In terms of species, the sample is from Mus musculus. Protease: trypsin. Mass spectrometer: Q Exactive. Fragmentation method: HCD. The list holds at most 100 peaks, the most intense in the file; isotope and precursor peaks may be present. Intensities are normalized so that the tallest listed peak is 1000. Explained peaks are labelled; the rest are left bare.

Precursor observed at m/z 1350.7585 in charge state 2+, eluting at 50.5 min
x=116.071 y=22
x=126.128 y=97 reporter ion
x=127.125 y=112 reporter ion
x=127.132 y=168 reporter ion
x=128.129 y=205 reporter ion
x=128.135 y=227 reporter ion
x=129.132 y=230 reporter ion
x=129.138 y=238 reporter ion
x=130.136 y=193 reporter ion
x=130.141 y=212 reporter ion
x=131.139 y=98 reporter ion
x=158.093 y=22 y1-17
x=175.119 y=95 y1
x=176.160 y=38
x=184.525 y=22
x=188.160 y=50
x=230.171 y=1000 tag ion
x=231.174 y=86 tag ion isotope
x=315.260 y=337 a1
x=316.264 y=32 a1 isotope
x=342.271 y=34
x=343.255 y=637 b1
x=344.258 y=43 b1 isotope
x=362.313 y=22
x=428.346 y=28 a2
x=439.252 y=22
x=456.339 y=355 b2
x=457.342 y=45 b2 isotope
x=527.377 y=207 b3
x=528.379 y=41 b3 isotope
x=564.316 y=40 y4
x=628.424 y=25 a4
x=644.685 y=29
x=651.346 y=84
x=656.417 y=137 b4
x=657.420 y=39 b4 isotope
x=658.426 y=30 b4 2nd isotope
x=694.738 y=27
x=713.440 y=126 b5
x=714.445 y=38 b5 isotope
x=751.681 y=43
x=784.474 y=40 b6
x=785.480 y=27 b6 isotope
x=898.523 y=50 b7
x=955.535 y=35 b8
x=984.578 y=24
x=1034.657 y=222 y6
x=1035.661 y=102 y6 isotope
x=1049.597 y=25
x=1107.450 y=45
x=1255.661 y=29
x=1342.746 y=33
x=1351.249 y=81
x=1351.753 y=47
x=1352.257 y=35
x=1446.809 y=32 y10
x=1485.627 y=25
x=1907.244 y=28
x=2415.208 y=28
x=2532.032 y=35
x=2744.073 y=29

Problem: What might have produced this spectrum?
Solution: [+229.1629]-IIAEGANGPTTPEADK[+229.1629]IFLER
Chance of being right: 0.99
Runners-up: none in contention

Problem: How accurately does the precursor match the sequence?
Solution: theoretical_mz=1350.7523; error=+4.6 ppm.

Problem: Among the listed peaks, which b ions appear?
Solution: b1, b2, b3, b4, b5, b6, b7 and b8.

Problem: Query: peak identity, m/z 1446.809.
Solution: m/z 1446.809 is assigned as y10, that is, the last 10 residues (PEADKIFLER), charge 1+.